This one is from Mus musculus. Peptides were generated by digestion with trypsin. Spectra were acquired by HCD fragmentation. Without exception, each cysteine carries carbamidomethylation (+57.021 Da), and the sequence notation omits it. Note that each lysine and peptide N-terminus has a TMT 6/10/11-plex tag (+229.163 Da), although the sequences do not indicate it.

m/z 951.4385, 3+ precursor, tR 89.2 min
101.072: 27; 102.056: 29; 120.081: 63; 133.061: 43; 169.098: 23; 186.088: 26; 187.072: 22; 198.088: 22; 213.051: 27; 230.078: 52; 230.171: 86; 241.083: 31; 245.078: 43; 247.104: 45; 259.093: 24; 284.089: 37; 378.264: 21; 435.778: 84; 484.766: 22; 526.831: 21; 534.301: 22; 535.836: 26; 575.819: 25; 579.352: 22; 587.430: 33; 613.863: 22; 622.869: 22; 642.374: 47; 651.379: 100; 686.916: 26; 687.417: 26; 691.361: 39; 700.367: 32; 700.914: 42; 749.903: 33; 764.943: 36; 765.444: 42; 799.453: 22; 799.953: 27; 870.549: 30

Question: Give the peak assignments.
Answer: 133.061 is y1 +N | 247.104 is y2 +N | 587.430 is b1 +K | 484.766 is b4²⁺ +VS(ph)D | 534.301 is b5²⁺ +V | 700.367 is b9²⁺ | 749.903 is b10²⁺ +V | 230.078 is y2-NH3 | 378.264 is b3-H3PO4²⁺ | 870.549 is b4-H3PO4 | 435.778 is b4-H3PO4²⁺ | 535.836 is b6-H3PO4²⁺ | 575.819 is b6-H2O²⁺ | 579.352 is b7-H3PO4²⁺ | 622.869 is b8-H3PO4²⁺ | 651.379 is b9-H3PO4²⁺ | 691.361 is b9-H2O²⁺ | 700.914 is b10-H3PO4²⁺ | 764.943 is b11-H3PO4²⁺ | 186.088 is internal AN | 187.072 is internal EG | 241.083 is internal EE-H2O | 245.078 is internal DE | 259.093 is internal EE | 101.072 is imm. Q | 102.056 is imm. E | 120.081 is imm. F | 230.171 is tag ion | 765.444 is b11-H3PO4²⁺ 13C

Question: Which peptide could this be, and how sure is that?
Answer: KVS(ph)DVTSSGVQSFDEEEGDANN - confident

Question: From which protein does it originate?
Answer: Protein FAM131B (Fam131b, Q3TY60), residues 311 to 332.

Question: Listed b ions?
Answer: b1, b4, b5, b9 and b10.

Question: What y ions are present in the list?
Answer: y1 and y2.

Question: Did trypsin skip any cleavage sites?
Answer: Yes, 1: after K1.